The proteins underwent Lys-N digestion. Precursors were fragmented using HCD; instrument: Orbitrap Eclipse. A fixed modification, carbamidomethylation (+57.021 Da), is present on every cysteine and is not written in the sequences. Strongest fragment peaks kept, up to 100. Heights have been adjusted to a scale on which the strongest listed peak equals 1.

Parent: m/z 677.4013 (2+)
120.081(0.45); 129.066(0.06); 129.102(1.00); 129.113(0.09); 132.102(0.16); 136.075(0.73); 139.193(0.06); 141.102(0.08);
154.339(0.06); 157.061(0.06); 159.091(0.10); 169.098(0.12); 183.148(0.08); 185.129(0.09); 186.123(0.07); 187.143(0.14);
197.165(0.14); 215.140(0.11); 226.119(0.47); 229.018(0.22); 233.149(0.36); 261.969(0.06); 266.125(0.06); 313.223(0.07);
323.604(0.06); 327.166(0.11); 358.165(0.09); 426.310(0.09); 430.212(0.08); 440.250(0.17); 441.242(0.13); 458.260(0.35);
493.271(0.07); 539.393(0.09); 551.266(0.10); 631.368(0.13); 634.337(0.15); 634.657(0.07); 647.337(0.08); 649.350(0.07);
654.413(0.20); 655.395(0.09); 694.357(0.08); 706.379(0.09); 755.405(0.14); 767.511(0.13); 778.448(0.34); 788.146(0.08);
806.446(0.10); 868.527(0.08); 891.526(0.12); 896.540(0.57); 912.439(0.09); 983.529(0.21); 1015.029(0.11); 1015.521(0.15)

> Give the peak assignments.
132.10 [y(1)]; 215.14 [y(2)-H2O]; 233.15 [y(2)]; 313.22 [b(3)]; 327.17 [int. PQT]; 426.31 [b(4)]; 440.25 [y(4)-H2O]; 441.24 [y(4)-NH3]; 458.26 [y(4)]; 539.39 [b(5)]; 654.41 [b(6)]; 767.51 [b(7)]; 896.54 [b(8)]

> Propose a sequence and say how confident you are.
KIAILDIEPQTL (confident)

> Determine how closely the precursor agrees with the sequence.
A theoretical m/z of 677.4030 puts the error at -2.6 ppm.

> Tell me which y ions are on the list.
y1, y2 and y4.

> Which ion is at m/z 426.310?
The annotation at m/z 426.310 is b(4), which stands for the first 4 residues (KIAI), charge 1+.